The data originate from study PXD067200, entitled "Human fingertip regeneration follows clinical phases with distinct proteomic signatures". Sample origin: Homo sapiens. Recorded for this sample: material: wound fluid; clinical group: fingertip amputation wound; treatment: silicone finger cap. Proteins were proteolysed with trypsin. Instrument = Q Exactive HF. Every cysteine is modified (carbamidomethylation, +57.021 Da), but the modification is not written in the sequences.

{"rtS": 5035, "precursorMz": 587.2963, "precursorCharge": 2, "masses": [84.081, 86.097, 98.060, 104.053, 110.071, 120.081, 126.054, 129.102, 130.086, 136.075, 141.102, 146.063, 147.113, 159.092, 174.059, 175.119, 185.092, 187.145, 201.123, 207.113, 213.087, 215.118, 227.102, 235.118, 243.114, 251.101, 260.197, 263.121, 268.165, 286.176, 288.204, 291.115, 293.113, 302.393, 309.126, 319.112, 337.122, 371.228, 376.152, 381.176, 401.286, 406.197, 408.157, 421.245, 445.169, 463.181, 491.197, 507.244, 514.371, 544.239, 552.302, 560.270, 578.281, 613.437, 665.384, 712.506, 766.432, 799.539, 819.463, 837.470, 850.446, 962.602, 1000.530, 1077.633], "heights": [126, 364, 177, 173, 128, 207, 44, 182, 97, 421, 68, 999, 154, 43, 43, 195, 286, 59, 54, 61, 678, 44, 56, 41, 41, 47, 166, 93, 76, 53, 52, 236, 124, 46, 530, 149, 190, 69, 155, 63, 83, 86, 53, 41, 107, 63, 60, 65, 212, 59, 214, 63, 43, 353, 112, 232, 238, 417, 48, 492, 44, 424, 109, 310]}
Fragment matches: 147.113 = y1 | 260.197 = y2 | 552.302 = y4 | 665.384 = y5 | 766.432 = y6 | 837.470 = y7 | 1000.530 = y8 | 174.059 = b1 | 337.122 = b2 | 408.157 = b3 | 129.102 = y1-H2O | 130.086 = y1-NH3 | 371.228 = y3-H2O | 819.463 = y7-H2O | 319.112 = b2-H2O | 491.197 = b4-H2O | 146.063 = a1 | 309.126 = a2 | 268.165 = int. ATI-H2O | 286.176 = int. ATI | 293.113 = int. YE | 406.197 = int. IYE | 507.244 = int. TIYE | 84.081 = imm(K-NH3) | 86.097 = imm(L/I) | 104.053 = imm(M) | 136.075 = imm(Y)
Proposed sequence: [Acetyl]-MYATIYELK [75%]
Observed mass: 1172.578 Da